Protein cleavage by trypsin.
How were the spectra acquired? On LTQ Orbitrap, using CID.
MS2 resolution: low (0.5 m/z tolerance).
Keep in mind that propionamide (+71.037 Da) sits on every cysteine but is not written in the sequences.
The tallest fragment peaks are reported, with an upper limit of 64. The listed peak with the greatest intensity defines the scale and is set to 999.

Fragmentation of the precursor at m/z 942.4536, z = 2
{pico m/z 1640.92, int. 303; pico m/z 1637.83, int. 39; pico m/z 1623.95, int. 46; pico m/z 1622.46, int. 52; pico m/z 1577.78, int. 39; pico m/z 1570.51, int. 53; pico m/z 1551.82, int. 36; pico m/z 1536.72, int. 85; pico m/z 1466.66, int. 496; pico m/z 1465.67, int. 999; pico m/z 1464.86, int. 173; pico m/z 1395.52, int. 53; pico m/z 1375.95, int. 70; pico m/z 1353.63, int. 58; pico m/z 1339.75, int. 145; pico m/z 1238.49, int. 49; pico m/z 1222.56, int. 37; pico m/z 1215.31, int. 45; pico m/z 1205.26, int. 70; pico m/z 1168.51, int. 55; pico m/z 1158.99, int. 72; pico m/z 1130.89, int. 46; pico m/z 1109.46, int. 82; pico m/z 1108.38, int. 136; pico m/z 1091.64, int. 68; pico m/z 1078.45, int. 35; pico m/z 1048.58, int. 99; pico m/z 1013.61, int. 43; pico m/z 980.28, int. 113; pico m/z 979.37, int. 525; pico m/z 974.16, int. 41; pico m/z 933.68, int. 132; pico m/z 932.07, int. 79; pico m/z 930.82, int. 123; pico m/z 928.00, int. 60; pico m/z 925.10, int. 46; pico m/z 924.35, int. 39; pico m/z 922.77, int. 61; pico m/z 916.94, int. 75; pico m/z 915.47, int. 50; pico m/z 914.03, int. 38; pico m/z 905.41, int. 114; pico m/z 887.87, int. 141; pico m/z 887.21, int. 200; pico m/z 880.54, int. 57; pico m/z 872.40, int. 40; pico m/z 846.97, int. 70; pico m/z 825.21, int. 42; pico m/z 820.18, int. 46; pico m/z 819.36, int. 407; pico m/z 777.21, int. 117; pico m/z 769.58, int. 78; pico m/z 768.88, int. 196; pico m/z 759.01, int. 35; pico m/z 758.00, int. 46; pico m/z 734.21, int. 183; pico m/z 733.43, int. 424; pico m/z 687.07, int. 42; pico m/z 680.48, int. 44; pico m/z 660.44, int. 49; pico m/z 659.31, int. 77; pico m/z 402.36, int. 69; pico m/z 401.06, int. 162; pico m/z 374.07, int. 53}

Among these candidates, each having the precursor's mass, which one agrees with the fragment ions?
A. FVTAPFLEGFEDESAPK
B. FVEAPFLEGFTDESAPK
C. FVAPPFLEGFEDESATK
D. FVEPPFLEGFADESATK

Answer: A (FVTAPFLEGFEDESAPK). Compare the matched b and y ions: 14 for A, 7 for B, 4 for C and 3 for D.

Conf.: almost certain
Matched peaks: [(401.06, "b4-H2O"), (733.43, "y13++"), (768.88, "y14++"), (819.36, "y15++"), (905.41, "b8"), (933.68, "p-H2O++"), (979.37, "y9"), (980.28, "y9 isotope"), (1091.64, "b10-H2O"), (1108.38, "y10"), (1238.49, "b11"), (1353.63, "b12"), (1465.67, "y13"), (1466.66, "y13 isotope"), (1536.72, "y14"), (1637.83, "y15")]